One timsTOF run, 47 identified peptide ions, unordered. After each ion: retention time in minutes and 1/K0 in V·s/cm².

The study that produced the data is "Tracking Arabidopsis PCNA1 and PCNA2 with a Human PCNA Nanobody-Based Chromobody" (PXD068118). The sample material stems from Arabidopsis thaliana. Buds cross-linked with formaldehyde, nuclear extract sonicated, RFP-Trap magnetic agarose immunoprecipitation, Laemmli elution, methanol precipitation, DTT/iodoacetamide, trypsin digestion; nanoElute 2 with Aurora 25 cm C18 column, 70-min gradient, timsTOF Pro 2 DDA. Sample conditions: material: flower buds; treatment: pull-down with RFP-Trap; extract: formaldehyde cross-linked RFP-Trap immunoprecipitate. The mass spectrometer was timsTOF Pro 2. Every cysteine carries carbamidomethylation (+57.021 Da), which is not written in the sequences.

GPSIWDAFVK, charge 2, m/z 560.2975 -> 1/K0 0.870, RT 66.9 min
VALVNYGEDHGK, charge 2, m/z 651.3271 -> 1/K0 0.953, RT 19.7 min
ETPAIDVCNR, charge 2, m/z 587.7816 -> 1/K0 0.871, RT 20.7 min
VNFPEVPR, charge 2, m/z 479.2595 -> 1/K0 0.804, RT 37.2 min
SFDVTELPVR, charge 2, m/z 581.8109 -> 1/K0 0.876, RT 50.1 min
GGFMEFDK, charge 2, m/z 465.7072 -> 1/K0 0.801, RT 37.0 min
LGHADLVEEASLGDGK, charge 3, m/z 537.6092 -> 1/K0 0.807, RT 31.4 min
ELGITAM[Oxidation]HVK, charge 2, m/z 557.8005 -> 1/K0 0.914, RT 18.3 min
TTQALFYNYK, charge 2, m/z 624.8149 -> 1/K0 0.929, RT 36.2 min
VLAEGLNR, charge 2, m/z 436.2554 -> 1/K0 0.787, RT 18.4 min
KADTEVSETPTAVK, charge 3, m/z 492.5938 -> 1/K0 0.786, RT 13.7 min
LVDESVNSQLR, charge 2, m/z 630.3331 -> 1/K0 0.905, RT 21.8 min
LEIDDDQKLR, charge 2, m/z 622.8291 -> 1/K0 0.944, RT 20.6 min
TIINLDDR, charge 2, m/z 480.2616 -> 1/K0 0.826, RT 31.4 min
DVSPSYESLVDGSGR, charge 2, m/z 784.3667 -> 1/K0 1.002, RT 38.3 min
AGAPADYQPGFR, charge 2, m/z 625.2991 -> 1/K0 0.893, RT 22.7 min
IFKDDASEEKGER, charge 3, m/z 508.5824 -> 1/K0 0.824, RT 11.8 min
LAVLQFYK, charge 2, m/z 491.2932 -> 1/K0 0.852, RT 54.4 min
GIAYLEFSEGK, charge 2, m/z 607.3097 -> 1/K0 0.921, RT 48.2 min
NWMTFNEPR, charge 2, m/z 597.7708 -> 1/K0 0.869, RT 43.9 min
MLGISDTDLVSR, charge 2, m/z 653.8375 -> 1/K0 0.956, RT 50.1 min
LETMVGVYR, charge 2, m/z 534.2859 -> 1/K0 0.852, RT 33.3 min
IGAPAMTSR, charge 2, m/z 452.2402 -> 1/K0 0.778, RT 17.0 min
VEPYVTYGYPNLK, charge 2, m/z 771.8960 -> 1/K0 1.033, RT 45.2 min
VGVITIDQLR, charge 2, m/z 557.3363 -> 1/K0 0.868, RT 49.4 min
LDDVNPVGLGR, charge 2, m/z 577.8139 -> 1/K0 0.880, RT 33.2 min
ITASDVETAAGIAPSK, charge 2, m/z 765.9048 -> 1/K0 1.024, RT 37.9 min
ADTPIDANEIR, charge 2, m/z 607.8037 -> 1/K0 0.911, RT 24.8 min
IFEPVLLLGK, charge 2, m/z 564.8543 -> 1/K0 0.887, RT 72.2 min
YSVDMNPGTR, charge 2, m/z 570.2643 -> 1/K0 0.874, RT 20.0 min
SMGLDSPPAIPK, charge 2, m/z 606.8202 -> 1/K0 0.904, RT 39.6 min
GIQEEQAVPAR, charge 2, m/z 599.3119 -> 1/K0 0.885, RT 15.3 min
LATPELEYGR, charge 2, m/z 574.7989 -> 1/K0 0.866, RT 32.5 min
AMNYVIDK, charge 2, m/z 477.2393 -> 1/K0 0.819, RT 23.2 min
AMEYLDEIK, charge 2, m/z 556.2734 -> 1/K0 0.881, RT 40.3 min
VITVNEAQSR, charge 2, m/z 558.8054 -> 1/K0 0.866, RT 15.5 min
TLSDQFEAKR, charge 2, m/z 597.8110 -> 1/K0 0.922, RT 16.9 min
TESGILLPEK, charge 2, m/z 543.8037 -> 1/K0 0.851, RT 33.1 min
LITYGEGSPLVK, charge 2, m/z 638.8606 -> 1/K0 0.928, RT 39.3 min
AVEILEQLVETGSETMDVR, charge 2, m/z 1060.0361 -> 1/K0 1.188, RT 76.8 min
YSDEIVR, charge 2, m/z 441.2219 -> 1/K0 0.787, RT 16.7 min
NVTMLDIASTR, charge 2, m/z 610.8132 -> 1/K0 0.906, RT 45.1 min
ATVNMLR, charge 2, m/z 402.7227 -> 1/K0 0.759, RT 21.4 min
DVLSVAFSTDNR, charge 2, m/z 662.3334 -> 1/K0 0.962, RT 50.7 min
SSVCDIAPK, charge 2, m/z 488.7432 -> 1/K0 0.829, RT 17.3 min
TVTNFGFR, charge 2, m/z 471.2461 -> 1/K0 0.797, RT 32.8 min
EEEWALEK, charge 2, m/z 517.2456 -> 1/K0 0.843, RT 27.2 min